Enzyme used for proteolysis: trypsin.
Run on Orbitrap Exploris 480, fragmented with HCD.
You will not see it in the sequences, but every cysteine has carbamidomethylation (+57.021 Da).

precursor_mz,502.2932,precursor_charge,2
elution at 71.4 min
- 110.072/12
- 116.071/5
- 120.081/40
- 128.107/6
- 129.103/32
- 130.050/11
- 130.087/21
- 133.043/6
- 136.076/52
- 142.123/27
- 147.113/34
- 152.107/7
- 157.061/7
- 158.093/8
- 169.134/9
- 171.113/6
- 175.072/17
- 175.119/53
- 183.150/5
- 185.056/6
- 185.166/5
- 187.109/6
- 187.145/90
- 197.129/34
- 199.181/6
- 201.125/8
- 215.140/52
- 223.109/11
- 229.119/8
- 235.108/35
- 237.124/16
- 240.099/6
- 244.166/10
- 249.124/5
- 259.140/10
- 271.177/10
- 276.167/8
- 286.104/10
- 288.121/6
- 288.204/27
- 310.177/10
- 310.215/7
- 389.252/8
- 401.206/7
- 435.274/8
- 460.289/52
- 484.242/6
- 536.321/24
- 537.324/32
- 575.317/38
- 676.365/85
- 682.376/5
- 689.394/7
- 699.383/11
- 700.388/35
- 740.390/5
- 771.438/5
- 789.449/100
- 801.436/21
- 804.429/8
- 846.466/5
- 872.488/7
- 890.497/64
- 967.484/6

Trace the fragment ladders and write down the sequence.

The precursor, m/z 502.2932 with charge state 2+, has neutral mass 1002.572 Da.

Start at 19.018 (water plus a proton) and follow the y series from the C-terminus:
y1 175.119: +156.101 = R
y2 276.167: +101.048 = T
y3 389.252: +113.085 = L/I
y4 460.289: +71.037 = A
y5 575.317: +115.028 = D
y6 676.365: +101.048 = T
y7 789.449: +113.084 = L/I
y8 890.497: +101.048 = T
From the final y ion to the whole peptide (MH+): 113.08 = L/I

Answer: the peptide is ITLTDAITR, with calculated mass 1002.571 Da. These steps cannot tell L from I.

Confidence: 99%
Marked peaks: y1 at 175.119; y2 at 276.167; y3 at 389.252; y4 at 460.289; y5 at 575.317; y6 at 676.365; y7 at 789.449; y8 at 890.497; b2 at 215.140; y1-NH3 at 158.093; y2-NH3 at 259.140; y7-H2O at 771.438; y8-H2O at 872.488; b2-H2O at 197.129; b3-H2O at 310.215; a2 at 187.145; int TDA at 288.121; int LTDA at 401.206